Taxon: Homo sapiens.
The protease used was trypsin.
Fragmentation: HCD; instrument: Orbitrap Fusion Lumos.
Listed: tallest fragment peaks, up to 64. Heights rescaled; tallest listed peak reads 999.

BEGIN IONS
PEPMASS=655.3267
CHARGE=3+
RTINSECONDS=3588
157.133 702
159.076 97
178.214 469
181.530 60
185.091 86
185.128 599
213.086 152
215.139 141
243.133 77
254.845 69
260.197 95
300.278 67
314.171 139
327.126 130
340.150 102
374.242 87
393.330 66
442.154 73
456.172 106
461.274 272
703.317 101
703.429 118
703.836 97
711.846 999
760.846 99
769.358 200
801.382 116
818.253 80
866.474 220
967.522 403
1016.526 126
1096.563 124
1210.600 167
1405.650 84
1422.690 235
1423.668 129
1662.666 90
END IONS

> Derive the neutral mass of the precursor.
1962.958 Da, found by subtracting 1.00728 from the m/z and multiplying the difference by 3.

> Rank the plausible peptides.
ALELDPDNETYK[GG]SNLK (0.99)

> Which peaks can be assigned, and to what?
260.197 is y2, 374.242 is y3, 461.274 is y4, 866.474 is y6, 967.522 is y7, 1096.563 is y8, 1210.600 is y9, 1422.690 is y11, 711.846 is y11(2+), 769.358 is y12(2+), 185.128 is b2, 314.171 is b3, 1405.650 is y11-NH3, 760.846 is y12-NH3(2+), 157.133 is a2, 185.091 is int DP-CO, 213.086 is int DP, 215.139 is int LE-CO, 243.133 is int LE, 442.154 is int DPDN, 456.172 is int PDNE

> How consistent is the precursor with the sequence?
theoretical_mz=655.3251; error=+2.5 ppm.